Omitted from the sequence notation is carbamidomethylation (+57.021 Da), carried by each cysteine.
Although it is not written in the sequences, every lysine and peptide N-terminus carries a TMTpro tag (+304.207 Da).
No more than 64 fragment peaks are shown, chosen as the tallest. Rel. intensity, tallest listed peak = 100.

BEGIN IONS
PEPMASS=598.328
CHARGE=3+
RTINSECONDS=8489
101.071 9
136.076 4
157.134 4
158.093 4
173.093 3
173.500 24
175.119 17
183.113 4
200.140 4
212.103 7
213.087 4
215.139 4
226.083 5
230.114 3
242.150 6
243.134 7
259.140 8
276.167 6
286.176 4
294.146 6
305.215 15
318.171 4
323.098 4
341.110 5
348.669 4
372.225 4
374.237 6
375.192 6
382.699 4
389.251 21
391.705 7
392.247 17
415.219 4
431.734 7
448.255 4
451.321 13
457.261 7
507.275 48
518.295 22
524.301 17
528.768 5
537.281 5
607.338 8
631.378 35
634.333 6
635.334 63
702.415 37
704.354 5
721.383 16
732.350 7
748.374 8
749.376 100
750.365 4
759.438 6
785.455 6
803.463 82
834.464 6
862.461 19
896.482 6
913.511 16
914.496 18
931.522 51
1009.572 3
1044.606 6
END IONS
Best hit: SDQNLQTALELTR (99%)
Calculated monoisotopic mass: 1791.9651 Da
Bonds covered: 12 of 12
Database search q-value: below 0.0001
Source protein: Importin-7 (Ipo7, Q9EPL8)
Location: 490-502
Protein's organism: Mus musculus
Measured neutral mass: 1791.962 Da
Order not fixed by the main ion series: none
Fragment annotation: 101.071: immonium Q | 158.093: y1-NH3 | 173.093: TA internal | 175.119: y1 | 212.103: QT-H2O internal | 215.139: LT internal | 230.114: QT internal | 242.150: LQ internal | 243.134: LE internal | 259.140: y2-NH3 | 276.167: y2 | 286.176: TAL internal | 305.215: tag ion | 372.225: y3-NH3 | 389.251: y3 | 392.247: b1 | 415.219: TALE internal | 457.261: y8-H2O++ | 507.275: b2 | 518.295: y4 | 607.338: a3 | 631.378: y5 | 635.334: b3 | 702.415: y6 | 721.383: a4 | 732.350: b4-NH3 | 749.376: b4 | 785.455: y7-H2O | 803.463: y7 | 834.464: a5 | 862.461: b5 | 913.511: y8-H2O | 914.496: y8-NH3 | 931.522: y8 | 1044.606: y9

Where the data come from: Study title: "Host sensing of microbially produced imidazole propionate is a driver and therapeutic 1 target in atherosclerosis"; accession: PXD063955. The biological material was derived from Mus musculus. Proteins were cut into peptides with trypsin. MS2 spectra: HCD, acquired on Orbitrap Fusion.